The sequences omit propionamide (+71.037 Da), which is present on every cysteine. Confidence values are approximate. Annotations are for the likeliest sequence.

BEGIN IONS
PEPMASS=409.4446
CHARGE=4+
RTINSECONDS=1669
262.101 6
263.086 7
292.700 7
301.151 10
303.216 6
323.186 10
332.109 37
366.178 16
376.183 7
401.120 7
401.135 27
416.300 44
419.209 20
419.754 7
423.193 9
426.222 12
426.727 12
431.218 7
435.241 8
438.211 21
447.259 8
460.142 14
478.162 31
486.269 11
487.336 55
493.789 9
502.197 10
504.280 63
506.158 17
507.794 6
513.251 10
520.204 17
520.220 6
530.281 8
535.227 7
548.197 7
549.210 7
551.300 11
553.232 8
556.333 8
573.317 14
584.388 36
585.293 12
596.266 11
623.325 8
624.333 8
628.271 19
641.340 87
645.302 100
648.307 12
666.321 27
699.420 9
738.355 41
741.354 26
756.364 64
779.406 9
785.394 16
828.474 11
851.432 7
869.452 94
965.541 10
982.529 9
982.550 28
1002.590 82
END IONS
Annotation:
y3-H2O 301.151
int(HGK) 323.186
b3 332.109
int(LDH) 366.178
y8-H2O(2+) 426.222
y8-H2O(2+) iso1 426.727
int(DHGK) 438.211
y4 447.259
a4 478.162
y5-H2O 486.269
y5 504.280
b4 506.158
y6-H2O 623.325
y6 641.340
y7-H2O 738.355
y7 756.364
y8-H2O 851.432
y8 869.452
y9 982.529
Likeliest peptide: SEDCFILDHGKDGK
Estimated confidence: 0.99
Mods: only the fixed ones | Elemental formula: C69H107N19O25S | Bonds covered: 8 of 13 | Observed mass: 1633.749 Da | Stretches of unproven order: S1-D3, K11-K14

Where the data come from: The sample was prepared from Homo sapiens. Conditions of this sample: material: cerebral cortex; clinical group: Alzheimer disease; extract: sarkosyl-insoluble fraction. Digested with trypsin. MS instrument: timsTOF Pro.